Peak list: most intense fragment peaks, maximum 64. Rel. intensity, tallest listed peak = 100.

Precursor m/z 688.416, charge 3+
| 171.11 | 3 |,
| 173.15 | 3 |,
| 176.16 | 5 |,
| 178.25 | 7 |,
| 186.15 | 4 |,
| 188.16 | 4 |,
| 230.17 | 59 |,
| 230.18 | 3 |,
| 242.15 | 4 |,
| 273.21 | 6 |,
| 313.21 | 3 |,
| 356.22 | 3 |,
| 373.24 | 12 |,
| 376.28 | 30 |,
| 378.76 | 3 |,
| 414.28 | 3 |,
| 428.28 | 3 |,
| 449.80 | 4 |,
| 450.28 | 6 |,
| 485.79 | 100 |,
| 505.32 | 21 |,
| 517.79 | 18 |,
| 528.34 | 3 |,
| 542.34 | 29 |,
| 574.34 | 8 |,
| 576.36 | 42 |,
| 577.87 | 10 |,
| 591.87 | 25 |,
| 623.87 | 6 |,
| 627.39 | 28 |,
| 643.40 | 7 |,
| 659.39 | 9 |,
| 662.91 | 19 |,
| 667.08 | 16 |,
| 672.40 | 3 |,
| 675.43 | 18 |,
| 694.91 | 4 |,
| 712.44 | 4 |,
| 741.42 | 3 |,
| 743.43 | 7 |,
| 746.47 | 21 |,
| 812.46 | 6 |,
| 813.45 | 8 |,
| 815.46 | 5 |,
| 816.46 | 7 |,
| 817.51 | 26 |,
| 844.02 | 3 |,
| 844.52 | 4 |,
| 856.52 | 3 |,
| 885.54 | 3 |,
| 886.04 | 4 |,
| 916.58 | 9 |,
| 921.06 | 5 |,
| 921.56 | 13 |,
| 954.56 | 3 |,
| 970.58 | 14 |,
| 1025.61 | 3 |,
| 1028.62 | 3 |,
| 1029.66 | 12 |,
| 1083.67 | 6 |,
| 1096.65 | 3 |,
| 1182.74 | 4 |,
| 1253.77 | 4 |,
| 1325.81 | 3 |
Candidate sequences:
1. [+229.1629]-M[+15.9949]NK[+229.1629]ADLVAAVAEK[+229.1629] (prob. 0.99)
Molecular formula: C82[13C]12H162N19[15N]3O26S
Intensity explained: 48%
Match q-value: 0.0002
Source protein: Histone family protein DNA-binding protein (Dhaf_0135, B8FZC1)
Precursor neutral mass: 2062.226 Da
Residues the ladder does not order: N2-D5
Peaks accounted for: [(230.17, "tag ion"), (242.15, "int(VAA)"), (376.28, "y1"), (450.28, "y7-NH3++"), (505.32, "y2"), (517.79, "b5++"), (574.34, "b6++"), (576.36, "y3"), (623.87, "b7++"), (659.39, "b8++"), (667.08, "precursor-CH4SO+++"), (675.43, "y4"), (694.91, "b9++"), (746.47, "y5"), (817.51, "y6"), (844.02, "y12++"), (844.52, "y12++ isotope"), (916.58, "y7"), (970.58, "b5-CH4SO"), (1029.66, "y8"), (1083.67, "b6-CH4SO"), (1182.74, "b7-CH4SO"), (1253.77, "b8-CH4SO")]

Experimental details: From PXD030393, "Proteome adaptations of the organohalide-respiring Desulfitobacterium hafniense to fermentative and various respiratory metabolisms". Sample source (organism): Desulfitobacterium hafniense DCB-2. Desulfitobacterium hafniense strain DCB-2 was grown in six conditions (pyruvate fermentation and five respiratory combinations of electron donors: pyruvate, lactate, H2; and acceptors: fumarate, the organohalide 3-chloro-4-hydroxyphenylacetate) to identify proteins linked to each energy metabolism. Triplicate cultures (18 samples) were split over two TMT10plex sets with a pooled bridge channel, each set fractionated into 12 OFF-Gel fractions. Sample conditions: strain: DCB-2; material: cells; extract: OFF-Gel peptide fraction; fraction: 07. Protein cleavage by trypsin. Acquisition details: instrument Orbitrap Fusion Lumos, fragmentation HCD.